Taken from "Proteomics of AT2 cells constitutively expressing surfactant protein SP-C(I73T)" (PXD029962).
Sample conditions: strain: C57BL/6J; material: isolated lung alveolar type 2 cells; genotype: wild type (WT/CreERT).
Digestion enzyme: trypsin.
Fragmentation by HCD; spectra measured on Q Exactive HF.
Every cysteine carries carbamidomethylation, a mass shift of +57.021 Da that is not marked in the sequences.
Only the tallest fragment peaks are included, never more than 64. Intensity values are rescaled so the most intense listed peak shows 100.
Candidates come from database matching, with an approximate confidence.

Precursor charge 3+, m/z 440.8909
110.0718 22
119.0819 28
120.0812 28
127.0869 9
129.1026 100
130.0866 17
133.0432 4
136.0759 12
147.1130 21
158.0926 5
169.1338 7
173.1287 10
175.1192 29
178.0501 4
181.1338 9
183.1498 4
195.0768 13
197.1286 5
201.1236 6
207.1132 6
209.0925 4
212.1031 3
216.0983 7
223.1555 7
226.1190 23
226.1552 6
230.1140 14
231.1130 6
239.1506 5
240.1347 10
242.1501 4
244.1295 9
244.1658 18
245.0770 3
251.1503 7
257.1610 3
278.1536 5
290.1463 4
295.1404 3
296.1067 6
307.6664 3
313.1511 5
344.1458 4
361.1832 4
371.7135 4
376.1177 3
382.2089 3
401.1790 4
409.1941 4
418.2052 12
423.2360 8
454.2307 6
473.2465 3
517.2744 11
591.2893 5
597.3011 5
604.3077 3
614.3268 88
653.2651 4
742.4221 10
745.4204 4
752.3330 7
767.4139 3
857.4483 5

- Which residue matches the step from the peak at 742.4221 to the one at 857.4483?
  The gap comes to 115.0262. The residue that fits is aspartate (D), residue mass 115.0269.

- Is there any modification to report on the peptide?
  No, there is none to report.

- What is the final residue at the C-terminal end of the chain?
  Residue: arginine (R).

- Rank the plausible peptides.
  TQFSDKPVQDR (near certain, 99%)

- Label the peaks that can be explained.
  imm(F) at 120.0812, y1-17 at 158.0926, y1 at 175.1192, b2-18 at 212.1031, b2 at 230.1140, y2 at 290.1463, y5(2+) at 307.6664, y6(2+) at 371.7135, y3-17 at 401.1790, y3 at 418.2052, y4 at 517.2744, y5-17 at 597.3011, y5 at 614.3268, y6 at 742.4221, y7 at 857.4483

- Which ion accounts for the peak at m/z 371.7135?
  m/z 371.7135 is identified as y6(2+), representing the last 6 residues (KPVQDR), charge 2+.